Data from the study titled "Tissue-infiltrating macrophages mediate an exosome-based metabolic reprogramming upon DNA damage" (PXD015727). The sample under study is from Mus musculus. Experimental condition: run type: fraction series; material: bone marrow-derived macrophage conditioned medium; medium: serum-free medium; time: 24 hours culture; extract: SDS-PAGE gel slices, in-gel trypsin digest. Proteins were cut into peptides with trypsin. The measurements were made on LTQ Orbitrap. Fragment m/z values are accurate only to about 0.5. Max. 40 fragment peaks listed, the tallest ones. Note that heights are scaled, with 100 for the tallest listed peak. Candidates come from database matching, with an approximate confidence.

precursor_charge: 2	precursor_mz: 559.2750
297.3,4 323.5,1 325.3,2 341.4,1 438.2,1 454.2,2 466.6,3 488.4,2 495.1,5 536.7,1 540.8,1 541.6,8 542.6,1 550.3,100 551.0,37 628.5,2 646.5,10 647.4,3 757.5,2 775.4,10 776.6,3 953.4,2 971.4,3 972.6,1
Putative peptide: EGGVESAFH[+57.0215]K (75%)
Fragment annotation:
325.3 b4-H2O
341.4 y2
466.6 y8^2
488.4 y3
495.1 y9^2
541.6 y4-H2O or b6-H2O
550.3 precursor-H2O^2
646.5 y5
647.4 y5 isotope
757.5 y6-H2O
775.4 y6
776.6 y6 isotope
971.4 b9
972.6 b9 isotope